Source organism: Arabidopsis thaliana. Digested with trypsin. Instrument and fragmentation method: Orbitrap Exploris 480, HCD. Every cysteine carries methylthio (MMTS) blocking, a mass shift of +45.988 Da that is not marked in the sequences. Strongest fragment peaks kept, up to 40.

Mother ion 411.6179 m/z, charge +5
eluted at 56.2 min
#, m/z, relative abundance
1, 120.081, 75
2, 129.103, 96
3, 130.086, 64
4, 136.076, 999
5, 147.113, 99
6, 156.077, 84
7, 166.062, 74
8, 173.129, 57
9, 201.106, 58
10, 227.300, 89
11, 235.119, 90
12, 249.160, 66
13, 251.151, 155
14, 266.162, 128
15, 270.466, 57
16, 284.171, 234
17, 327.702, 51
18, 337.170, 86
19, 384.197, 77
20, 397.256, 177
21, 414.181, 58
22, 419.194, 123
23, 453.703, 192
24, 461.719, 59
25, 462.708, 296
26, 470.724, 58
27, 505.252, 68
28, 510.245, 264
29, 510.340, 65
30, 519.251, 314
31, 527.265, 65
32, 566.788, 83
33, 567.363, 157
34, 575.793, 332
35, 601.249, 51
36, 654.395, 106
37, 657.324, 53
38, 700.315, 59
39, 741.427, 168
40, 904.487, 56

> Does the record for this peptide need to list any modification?
None.

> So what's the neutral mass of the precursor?
2053.053 Da, the result of (m/z minus 1.00728) times 5.

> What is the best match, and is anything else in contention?
PHGHGDVHSLLYSSGLLHK, probability 0.99

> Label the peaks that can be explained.
y1-H2O+ = 129.103, y1-NH3+ = 130.086, imm(Y) = 136.076, y1+ = 147.113, b2+ = 235.119, int. LH = 251.151, y2-H2O+ = 266.162, y2+ = 284.171, y6++ = 327.702, b11+++ = 384.197, y3+ = 397.256, b8++ = 419.194, b9-H2O++ = 453.703, b9++ = 462.708, b10-H2O++ = 510.245, y4+ = 510.340, b10++ = 519.251, b11-H2O++ = 566.788, y5+ = 567.363, b11++ = 575.793, b6+ = 601.249, y6+ = 654.395, b12++ = 657.324, b7+ = 700.315, y7+ = 741.427, y8+ = 904.487

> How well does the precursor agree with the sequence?
The theoretical value, m/z 411.6171, yields a relative error of +1.8 ppm.

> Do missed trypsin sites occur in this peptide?
Zero.

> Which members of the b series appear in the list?
b2, b6, b7, b8, b9, b10, b11 and b12.

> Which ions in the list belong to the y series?
y1, y2, y3, y4, y5, y6, y7 and y8.